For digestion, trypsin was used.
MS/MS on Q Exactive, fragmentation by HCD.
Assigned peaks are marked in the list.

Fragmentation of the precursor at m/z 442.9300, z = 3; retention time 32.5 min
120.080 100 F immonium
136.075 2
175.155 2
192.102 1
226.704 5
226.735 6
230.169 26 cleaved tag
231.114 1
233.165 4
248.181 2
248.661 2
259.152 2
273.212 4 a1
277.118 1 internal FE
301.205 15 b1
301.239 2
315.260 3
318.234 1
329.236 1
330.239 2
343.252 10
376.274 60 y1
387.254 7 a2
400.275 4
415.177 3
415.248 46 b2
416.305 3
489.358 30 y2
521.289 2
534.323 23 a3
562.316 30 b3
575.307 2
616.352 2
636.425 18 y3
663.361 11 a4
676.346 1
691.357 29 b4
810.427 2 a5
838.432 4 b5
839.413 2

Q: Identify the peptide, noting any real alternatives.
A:
  [TMT6plex]-ANFEFLK[TMT6plex] - 99%